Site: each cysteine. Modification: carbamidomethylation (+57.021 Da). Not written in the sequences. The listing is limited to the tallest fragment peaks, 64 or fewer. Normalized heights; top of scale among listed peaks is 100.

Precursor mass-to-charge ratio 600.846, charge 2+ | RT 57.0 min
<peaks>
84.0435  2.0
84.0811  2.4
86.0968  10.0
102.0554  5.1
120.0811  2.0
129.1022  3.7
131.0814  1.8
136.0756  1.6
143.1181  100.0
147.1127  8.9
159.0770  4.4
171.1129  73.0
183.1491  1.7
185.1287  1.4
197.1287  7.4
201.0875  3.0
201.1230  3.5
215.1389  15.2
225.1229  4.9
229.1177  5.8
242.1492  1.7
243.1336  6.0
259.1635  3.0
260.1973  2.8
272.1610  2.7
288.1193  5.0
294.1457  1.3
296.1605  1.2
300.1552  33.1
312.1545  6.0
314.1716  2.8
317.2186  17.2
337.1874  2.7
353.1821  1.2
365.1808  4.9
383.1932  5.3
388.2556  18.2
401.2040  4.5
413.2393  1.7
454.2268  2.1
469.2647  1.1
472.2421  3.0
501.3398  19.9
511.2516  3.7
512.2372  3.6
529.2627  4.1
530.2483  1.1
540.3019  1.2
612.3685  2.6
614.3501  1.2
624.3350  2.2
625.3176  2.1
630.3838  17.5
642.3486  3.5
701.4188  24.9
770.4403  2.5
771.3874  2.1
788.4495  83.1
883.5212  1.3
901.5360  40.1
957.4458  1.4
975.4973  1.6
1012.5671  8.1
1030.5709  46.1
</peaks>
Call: AVELSAELAGLK
Confidence in the match: very strong
Modified residues: none
Formula: C53H93N13O18
Calculated mass: 1199.6762 Da
Share of listed intensity explained: 89%
Cleavages seen: 10 of 11
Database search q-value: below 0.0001
Protein: Uncharacterized protein (SMACR_08187, A0A8S8ZLK3)
Position in protein: 199-210
Order not shown by the fragments: A1-V2
Identified fragments: 143.1181 a2, 788.4495 y8, 171.1129 b2, 1030.5709 y10, 901.5360 y9, 300.1552 b3, 701.4188 y7, 501.3398 y5, 388.2556 y4, 630.3838 y6, 317.2186 y3, 215.1389 int EL-CO, 86.0968 immonium L/I, 147.1127 y1, 1012.5671 y10-H2O, 243.1336 int EL, 229.1177 int VE, 102.0554 immonium E, 288.1193 int SAE, 225.1229 int EL-H2O, 401.2040 int ELSA, 159.0770 int SA, 129.1022 y1-H2O, 201.1230 int LS, 201.0875 int AE, 314.1716 int AEL, 260.1973 y2, 272.1610 a3, 612.3685 y6-H2O, 770.4403 y8-H2O, 84.0811 immonium K-NH3, 84.0435 immonium E-H2O, 131.0814 int SA-CO, 242.1492 int LAG, 413.2393 b4, 185.1287 int LA, 883.5212 y9-H2O, 296.1605 int AEL-H2O

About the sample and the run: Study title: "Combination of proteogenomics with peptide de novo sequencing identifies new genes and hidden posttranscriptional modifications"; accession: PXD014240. Biological source: Sordaria macrospora. The sample: strain: R19027 (wild type); genotype: wild type; genome: PRJNA391581; material: mycelium; time: 7 days; medium: BMM liquid medium; method: trypsin digestion, pH 8. Peptides were produced with trypsin as the protease.